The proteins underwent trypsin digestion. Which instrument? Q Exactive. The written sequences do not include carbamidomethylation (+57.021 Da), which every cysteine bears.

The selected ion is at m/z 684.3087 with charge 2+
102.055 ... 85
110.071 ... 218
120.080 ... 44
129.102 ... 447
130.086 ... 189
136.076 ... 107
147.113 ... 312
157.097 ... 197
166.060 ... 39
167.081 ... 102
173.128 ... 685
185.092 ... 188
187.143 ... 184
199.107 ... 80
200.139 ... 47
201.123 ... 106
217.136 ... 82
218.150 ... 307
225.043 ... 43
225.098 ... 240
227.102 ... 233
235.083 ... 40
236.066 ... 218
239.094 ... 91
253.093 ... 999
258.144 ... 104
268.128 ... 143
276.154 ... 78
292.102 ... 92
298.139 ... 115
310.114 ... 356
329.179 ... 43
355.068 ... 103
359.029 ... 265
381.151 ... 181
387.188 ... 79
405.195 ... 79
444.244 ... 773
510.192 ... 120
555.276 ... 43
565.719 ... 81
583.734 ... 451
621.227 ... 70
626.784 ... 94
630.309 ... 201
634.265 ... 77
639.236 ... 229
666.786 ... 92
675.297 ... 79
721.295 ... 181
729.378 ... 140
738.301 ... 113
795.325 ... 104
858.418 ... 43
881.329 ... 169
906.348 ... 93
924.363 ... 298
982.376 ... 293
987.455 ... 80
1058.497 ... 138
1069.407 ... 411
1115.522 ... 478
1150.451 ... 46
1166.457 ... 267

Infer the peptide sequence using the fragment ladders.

With m/z 684.3087 and charge 2+, the precursor has a neutral mass of 1366.603 Da.

We read the y series from the C-terminus, starting from water plus a proton (19.018):
y1 147.113: +128.095 = K
y2 218.150: +71.037 = A
y4 444.244: +226.094 = a gap consistent with E + P
y 630.309: +186.065 = a gap consistent with W, or A + D, or E + G
y 729.378: +99.069 = V
y 858.418: +129.040 = E
y 987.455: +129.037 = E
y 1058.497: +71.042 = A
y 1115.522: +57.025 = G
MH+ - last y ion: 252.09 = a gap consistent with D + H

The b series goes from the N-terminus, and its starting value is a proton (1.007):
b2 253.093: +252.086 = a gap consistent with D + H
b3 310.114: +57.021 = G
b4 381.151: +71.037 = A
b5 510.192: +129.041 = E
b6 639.236: +129.044 = E
b7 738.301: +99.065 = V
b8 795.325: +57.024 = G
b9 924.363: +129.038 = E
b11 1150.451: +226.088 = a gap consistent with E + P
Subtract the last b ion from the whole peptide (MH+, less water): 199.15 = a gap consistent with A + K

Combined: [gap 252.086]GAEEVGE[gap 226.088]AK. These steps give only the mass of each gap.

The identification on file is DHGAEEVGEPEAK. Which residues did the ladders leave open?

The gap of 252.086 is DH, calculated 252.086.
The gap of 226.088 is PE, calculated 226.095.
Calculated mass 1366.600 Da; observed 1366.603 Da.

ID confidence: confident, 99%
Fragment annotation: 253.093: b2, 444.244: y4, 1115.522: y11, 129.102: y1-H2O, 310.114: b3, 147.113: y1, 218.150: y2, 924.363: b9, 225.098: a2, 227.102: int. EP, 639.236: b6, 110.071: imm. H, 630.309: y6, 157.097: int. VG, 130.086: y1-NH3, 381.151: b4, 729.378: y7, 1058.497: y10, 510.192: b5, 298.139: int. PEA, 738.301: b7, 201.123: y2-NH3, 795.325: b8, 906.348: b9-H2O, 292.102: b3-H2O, 102.055: imm. E, 199.107: int. EP-CO, 987.455: y9, 675.297: p-H2O++, 621.227: b6-H2O, 200.139: y2-H2O, 1150.451: b11, 555.276: y5-H2O, 858.418: y8, 329.179: y3-H2O, 235.083: b2-H2O